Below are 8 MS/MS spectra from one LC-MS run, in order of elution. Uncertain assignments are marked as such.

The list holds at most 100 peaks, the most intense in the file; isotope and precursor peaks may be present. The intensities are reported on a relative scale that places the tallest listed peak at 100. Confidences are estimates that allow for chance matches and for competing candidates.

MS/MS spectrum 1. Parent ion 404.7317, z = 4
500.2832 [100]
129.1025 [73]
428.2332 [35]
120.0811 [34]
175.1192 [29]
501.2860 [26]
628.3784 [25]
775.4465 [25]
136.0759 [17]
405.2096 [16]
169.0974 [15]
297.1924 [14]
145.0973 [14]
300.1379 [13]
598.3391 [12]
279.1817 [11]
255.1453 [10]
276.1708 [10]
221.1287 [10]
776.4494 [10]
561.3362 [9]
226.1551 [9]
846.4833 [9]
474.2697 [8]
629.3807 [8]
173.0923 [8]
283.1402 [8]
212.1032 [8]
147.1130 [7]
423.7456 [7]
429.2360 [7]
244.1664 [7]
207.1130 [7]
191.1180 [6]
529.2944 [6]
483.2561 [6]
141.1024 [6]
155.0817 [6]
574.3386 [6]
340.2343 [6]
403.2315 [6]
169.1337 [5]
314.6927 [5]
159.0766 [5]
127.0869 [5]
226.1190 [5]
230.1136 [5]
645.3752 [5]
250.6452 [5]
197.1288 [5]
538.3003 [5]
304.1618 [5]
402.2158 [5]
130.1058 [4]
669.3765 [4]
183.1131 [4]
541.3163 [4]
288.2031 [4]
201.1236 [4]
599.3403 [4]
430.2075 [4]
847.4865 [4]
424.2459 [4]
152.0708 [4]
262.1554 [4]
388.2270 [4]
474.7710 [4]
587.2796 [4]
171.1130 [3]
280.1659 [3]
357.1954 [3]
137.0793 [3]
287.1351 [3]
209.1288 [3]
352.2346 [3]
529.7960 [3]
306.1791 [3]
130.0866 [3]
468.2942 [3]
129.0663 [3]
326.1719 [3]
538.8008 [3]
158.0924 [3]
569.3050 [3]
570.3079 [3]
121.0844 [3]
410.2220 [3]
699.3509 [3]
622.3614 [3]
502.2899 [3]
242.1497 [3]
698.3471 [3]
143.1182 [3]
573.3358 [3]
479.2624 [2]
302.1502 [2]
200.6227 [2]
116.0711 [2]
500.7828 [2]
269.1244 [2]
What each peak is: none made
Assignment: not identified

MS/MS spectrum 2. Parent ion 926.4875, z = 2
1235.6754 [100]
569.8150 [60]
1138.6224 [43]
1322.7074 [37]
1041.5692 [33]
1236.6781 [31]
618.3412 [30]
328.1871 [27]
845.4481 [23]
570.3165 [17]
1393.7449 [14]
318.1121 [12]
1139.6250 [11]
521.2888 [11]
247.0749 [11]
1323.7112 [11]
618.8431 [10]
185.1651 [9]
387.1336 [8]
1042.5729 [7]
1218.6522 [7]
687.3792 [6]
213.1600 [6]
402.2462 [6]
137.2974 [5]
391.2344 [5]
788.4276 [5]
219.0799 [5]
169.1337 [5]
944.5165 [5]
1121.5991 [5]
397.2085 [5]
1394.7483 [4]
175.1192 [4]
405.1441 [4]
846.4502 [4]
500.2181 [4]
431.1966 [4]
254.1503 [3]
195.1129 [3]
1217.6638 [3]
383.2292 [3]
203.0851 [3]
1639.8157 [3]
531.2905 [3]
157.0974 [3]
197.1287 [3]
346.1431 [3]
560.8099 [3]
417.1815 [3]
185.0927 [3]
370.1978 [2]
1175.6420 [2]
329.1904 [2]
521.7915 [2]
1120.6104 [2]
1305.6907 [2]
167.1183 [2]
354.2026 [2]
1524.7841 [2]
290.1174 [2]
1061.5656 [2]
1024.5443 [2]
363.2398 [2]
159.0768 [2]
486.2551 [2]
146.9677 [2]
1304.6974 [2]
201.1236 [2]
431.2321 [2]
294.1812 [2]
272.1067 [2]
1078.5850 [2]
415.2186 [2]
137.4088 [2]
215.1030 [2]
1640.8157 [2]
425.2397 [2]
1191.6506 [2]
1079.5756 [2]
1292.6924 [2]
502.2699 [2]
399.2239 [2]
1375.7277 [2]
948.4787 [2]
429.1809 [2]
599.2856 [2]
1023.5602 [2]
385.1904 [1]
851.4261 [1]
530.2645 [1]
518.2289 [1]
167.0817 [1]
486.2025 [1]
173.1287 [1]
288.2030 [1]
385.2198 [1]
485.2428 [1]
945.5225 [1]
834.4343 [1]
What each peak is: none made
Assignment: unidentified

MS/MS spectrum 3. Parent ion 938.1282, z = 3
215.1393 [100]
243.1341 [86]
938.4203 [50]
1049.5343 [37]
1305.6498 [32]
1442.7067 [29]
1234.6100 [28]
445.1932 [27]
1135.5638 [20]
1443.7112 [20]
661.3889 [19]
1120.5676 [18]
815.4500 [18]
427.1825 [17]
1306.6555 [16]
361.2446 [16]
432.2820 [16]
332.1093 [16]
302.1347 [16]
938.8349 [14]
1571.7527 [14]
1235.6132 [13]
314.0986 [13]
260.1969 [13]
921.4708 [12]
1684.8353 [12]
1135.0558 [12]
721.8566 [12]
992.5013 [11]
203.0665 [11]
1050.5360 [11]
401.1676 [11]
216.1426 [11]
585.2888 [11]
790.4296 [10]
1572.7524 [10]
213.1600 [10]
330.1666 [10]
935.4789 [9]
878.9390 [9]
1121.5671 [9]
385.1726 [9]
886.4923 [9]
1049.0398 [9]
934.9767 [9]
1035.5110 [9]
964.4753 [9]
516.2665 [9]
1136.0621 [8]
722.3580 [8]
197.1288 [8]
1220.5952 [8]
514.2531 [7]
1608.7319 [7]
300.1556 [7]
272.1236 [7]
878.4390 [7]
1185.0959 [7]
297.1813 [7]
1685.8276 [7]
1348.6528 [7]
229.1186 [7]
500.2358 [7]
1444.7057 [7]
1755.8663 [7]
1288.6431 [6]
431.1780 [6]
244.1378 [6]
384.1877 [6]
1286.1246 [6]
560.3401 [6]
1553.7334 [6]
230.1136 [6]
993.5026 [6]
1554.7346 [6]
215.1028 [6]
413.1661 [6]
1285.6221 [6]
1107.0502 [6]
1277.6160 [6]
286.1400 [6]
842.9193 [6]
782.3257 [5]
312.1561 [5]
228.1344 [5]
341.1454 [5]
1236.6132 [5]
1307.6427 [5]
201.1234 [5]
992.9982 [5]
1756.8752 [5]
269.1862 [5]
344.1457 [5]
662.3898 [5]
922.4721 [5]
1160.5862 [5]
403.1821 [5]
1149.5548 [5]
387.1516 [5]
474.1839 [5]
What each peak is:
  1285.62 y22++
  243.13 b2
  445.19 b4
  585.29 b10++
  427.18 b4-H2O
  215.14 a2
  330.17 a3
  300.16 internal-GLE
  314.10 internal-EDS-H2O
  332.11 internal-EDS
  216.14 a2 isotope
  244.14 b2 isotope
  1286.12 y22++ isotope
Assignment: IEDSFSVK[Label:13C(6)]EQLQDM[Oxidation]GLEDLFSPEK[Label:13C(6)] 0.25

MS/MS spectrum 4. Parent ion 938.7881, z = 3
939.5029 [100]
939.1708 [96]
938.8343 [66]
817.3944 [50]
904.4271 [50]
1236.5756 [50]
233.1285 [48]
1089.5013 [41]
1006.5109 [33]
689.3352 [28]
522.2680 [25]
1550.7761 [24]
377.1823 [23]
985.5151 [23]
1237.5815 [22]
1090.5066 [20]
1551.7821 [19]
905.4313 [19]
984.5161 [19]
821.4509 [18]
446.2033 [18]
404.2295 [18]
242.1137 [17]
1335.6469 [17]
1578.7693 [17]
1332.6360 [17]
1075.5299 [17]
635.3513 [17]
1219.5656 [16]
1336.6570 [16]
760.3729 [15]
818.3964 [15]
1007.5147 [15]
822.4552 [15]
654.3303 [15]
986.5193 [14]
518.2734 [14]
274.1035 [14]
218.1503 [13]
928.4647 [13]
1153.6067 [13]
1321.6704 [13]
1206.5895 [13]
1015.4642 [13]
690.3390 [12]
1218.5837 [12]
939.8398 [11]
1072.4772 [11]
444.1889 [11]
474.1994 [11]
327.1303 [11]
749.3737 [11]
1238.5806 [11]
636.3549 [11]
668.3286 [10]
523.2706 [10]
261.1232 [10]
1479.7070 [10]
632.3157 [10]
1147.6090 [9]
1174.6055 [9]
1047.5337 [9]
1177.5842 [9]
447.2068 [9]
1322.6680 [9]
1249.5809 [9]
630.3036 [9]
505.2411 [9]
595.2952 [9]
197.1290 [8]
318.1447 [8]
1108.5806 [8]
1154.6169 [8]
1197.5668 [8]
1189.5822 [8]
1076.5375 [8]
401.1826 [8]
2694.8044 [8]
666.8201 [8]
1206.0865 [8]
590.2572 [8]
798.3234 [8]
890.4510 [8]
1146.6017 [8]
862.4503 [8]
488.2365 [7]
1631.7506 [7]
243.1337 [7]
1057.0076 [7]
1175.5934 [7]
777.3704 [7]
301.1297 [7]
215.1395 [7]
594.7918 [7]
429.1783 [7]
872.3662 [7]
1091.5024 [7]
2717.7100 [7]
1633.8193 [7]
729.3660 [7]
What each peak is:
  404.23 y8++
  1197.57 y26++
Assignment: FVSSSSSGAYGGGYGGVLTASDGLLAGNEK[Label:13C(6)] 0.60

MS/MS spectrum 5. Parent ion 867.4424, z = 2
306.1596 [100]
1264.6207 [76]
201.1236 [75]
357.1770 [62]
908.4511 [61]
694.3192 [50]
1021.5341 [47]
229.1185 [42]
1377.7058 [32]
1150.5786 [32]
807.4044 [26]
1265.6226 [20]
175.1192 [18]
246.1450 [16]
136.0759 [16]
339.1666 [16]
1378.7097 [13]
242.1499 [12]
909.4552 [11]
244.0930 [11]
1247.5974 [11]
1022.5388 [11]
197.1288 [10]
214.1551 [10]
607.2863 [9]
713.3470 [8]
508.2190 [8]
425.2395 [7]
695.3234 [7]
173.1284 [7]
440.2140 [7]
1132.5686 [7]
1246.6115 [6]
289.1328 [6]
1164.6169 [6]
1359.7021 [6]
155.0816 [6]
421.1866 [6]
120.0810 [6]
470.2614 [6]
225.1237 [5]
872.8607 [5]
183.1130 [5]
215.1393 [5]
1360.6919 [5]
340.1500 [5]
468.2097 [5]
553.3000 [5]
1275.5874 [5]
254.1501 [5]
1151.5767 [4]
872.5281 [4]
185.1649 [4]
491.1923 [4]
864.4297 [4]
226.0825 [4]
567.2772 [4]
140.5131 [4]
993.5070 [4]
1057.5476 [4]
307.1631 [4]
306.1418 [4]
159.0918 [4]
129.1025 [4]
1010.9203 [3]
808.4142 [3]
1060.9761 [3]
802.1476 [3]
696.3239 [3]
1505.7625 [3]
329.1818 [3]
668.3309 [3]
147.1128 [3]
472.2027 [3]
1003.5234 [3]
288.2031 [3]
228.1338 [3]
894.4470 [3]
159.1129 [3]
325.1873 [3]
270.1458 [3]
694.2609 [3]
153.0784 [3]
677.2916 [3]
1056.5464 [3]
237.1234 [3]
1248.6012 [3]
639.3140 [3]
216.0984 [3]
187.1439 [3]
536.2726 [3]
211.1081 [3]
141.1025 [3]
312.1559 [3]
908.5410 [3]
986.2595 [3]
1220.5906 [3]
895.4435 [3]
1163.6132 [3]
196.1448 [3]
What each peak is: none made
Assignment: no peptide assigned

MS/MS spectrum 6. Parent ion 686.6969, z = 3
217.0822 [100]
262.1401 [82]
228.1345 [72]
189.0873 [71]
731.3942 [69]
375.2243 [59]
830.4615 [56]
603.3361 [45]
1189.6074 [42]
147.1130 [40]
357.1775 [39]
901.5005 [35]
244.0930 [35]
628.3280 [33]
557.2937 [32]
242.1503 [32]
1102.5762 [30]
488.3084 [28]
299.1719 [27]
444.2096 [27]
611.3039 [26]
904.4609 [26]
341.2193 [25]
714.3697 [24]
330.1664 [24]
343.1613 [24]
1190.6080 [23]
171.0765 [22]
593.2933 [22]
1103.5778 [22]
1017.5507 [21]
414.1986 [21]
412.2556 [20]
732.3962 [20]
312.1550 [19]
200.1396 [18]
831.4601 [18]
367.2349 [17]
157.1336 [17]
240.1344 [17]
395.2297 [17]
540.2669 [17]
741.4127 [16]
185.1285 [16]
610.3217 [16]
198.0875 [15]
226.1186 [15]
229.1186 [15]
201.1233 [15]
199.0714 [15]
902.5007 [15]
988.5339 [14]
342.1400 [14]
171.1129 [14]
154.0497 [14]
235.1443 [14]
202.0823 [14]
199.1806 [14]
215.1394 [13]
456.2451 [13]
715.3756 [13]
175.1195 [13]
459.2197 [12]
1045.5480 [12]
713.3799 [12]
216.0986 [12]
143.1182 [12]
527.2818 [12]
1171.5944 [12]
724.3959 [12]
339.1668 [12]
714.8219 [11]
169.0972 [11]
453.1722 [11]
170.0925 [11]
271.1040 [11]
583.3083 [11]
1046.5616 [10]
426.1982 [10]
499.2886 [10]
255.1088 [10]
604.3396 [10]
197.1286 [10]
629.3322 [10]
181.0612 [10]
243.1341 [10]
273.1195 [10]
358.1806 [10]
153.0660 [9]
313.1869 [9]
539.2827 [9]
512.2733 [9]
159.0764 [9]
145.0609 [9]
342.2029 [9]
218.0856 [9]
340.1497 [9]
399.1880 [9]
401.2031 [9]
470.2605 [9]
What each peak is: none made
Assignment: no reliable match

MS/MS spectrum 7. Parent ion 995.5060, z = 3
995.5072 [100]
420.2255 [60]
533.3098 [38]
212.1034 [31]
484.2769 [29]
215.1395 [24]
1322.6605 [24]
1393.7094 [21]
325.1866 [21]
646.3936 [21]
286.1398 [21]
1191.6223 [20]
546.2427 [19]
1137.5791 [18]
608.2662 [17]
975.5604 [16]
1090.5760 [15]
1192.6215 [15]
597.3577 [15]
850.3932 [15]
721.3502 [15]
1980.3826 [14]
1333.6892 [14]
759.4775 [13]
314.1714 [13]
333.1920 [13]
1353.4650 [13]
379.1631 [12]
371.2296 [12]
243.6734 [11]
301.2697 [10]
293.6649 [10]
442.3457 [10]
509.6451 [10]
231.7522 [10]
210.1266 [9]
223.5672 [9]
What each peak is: none made
Assignment: unassigned

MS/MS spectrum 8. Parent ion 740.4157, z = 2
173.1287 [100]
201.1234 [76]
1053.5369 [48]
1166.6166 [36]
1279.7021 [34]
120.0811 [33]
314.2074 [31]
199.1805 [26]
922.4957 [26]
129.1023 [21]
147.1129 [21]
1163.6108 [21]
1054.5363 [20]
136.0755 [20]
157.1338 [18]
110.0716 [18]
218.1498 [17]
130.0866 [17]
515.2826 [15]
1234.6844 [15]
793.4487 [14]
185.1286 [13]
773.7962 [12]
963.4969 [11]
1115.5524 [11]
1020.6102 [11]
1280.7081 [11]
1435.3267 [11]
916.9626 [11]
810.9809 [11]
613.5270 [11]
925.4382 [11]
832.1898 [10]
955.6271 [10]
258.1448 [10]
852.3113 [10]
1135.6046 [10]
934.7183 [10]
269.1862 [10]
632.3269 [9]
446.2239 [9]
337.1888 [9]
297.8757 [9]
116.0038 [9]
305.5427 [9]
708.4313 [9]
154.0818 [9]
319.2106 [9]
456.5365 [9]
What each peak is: none made
Assignment: no peptide assigned

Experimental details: The sample was taken from Pleuromamma xiphias. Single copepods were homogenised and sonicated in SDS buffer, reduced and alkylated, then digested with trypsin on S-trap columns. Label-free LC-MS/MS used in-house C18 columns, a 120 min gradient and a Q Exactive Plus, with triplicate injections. The peptides come from proteins digested with trypsin. Fragmentation technique: HCD.